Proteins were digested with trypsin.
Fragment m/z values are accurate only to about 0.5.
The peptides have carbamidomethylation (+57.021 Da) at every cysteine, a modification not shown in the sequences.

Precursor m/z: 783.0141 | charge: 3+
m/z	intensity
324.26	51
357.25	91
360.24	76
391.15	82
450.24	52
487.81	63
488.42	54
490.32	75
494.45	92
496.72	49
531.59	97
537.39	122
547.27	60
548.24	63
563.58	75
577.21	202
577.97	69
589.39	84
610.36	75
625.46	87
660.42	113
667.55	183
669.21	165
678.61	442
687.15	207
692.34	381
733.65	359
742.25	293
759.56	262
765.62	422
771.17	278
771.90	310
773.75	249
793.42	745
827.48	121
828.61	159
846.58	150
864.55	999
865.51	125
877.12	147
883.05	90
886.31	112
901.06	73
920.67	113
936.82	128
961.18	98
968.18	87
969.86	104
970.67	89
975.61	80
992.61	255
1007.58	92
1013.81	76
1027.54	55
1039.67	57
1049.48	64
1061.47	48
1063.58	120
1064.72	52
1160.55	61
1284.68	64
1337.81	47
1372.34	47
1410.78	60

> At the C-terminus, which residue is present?
Arginine (R).

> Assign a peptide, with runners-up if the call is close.
SKDESFTSNSSNAQATDSVSER 99%

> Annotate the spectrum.
391.15 (y3) | 490.32 (y4) | 496.72 (y9++) | 547.27 (b5) | 577.21 (y5) | 589.39 (y11++) | 667.55 (y13-H2O++) | 678.61 (b13++) | 692.34 (y6) | 733.65 (y14++) | 742.25 (b14++) | 793.42 (y7) | 827.48 (y16++) | 828.61 (b16++) | 846.58 (y8-H2O) | 864.55 (y8) | 865.51 (y8 13C) | 877.12 (b17-H2O++) | 886.31 (b17++) | 901.06 (y17++) | 920.67 (b18-H2O++) | 975.61 (y9-NH3) | 992.61 (y9) | 1063.58 (y10) | 1064.72 (y10 13C) | 1160.55 (y11-NH3) | 1284.68 (b12)

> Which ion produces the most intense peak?
m/z 864.55 represents y8, namely the last 8 residues (ATDSVSER), charge 1+.